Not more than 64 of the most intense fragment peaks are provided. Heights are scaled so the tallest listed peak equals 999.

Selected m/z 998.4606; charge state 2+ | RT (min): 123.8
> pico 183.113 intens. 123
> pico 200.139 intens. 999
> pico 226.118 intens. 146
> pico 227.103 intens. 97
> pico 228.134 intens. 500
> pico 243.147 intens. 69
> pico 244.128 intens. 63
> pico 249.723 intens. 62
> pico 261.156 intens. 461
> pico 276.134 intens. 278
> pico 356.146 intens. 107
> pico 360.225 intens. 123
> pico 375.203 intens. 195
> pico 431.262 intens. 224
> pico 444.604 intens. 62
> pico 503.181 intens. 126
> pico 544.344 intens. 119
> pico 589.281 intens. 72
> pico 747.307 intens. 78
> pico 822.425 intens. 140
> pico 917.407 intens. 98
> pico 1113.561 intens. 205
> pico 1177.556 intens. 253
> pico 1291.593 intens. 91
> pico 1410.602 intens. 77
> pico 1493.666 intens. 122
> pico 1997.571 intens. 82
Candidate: NIFQSDNPEEMM[Oxidation]LAVNK
Confidence: 0.55
Not ruled out: NIFQSDNPEEM[Oxidation]MLAVNK - 0.45
Localization is not certain.
Protein match: Uncharacterized protein (CT1773, Q8KBL3)
Ion assignments, taking the likeliest candidate: y2 +NK (261.156); y3 +V (360.225); y4 +A (431.262); y5 +L (544.344); y7 +MM[Oxidation] (822.425); y10 +PEE (1177.556); y10++ (589.281); y11 +N (1291.593); y13 +SD (1493.666); b2 +NI (228.134); b3 +F (375.203); y2-H2O (243.147); y2-NH3 (244.128); y10-CH4SO (1113.561); a2 (200.139); int PE (227.103); int FQ (276.134); int PEE (356.146); int PEEMM[Oxidation]L (747.307)

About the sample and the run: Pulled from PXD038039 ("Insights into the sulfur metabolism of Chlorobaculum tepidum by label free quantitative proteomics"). Species of origin: Chlorobaculum tepidum TLS. Recorded for this sample: material: whole cell lysate; time: 20 hours post incubation. The peptides result from digestion with trypsin. The spectra were recorded with HCD fragmentation.